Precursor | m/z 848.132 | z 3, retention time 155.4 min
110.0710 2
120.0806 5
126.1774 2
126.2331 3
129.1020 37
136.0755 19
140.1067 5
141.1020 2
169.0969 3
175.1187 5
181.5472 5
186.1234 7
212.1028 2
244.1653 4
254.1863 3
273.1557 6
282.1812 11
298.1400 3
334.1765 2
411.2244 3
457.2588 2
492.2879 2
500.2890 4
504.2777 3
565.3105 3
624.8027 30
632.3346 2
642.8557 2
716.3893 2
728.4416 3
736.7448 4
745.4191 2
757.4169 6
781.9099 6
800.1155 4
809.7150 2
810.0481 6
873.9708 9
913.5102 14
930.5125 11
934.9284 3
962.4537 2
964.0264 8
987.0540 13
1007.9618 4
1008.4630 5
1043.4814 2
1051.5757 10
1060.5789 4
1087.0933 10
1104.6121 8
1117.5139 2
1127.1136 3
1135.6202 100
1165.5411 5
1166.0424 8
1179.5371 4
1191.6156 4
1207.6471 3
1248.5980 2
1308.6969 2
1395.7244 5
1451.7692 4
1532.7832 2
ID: IGYPK[Carbamidomethyl]PALLHSTFFPALQGAQTK
Probability: 40%
Precursor neutral mass: 2541.374 Da
What each peak is:
110.0710 2 imm(H)
120.0806 5 imm(F)
126.1774 2 ?
126.2331 3 ?
129.1020 37 y1-H2O
136.0755 19 imm(Y)
140.1067 5 ?
141.1020 2 ?
169.0969 3 ?
175.1187 5 ?
181.5472 5 ?
186.1234 7 ?
212.1028 2 ?
244.1653 4 ?
254.1863 3 ?
273.1557 6 ?
282.1812 11 ?
298.1400 3 ?
334.1765 2 b3
411.2244 3 ?
457.2588 2 y9++
492.2879 2 ?
500.2890 4 ?
504.2777 3 y5
565.3105 3 ?
624.8027 30 ?
632.3346 2 y6
642.8557 2 ?
716.3893 2 ?
728.4416 3 ?
736.7448 4 ?
745.4191 2 y7
757.4169 6 ?
781.9099 6 ?
800.1155 4 ?
809.7150 2 ?
810.0481 6 ?
873.9708 9 ?
913.5102 14 y9
930.5125 11 ?
934.9284 3 ?
962.4537 2 ?
964.0264 8 y18++
987.0540 13 ?
1007.9618 4 ?
1008.4630 5 ?
1043.4814 2 ?
1051.5757 10 ?
1060.5789 4 y10
1087.0933 10 ?
1104.6121 8 ?
1117.5139 2 ?
1127.1136 3 ?
1135.6202 100 ?
1165.5411 5 ?
1166.0424 8 ?
1179.5371 4 ?
1191.6156 4 ?
1207.6471 3 y11
1248.5980 2 ?
1308.6969 2 y12
1395.7244 5 y13
1451.7692 4 ?
1532.7832 2 y14

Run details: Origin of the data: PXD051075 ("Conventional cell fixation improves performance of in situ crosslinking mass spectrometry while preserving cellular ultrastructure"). The study's record names Escherichia coli and Homo sapiens. Sample details: strain: A549; material: cells; treatment: no fixation; dose: 1 mM labeling reagent; time: 30 min labeling; medium: Ham's F-12K with 10% FBS. The peptides come from proteins digested with trypsin. Peptides were fragmented with HCD and the spectra were recorded on Orbitrap Eclipse.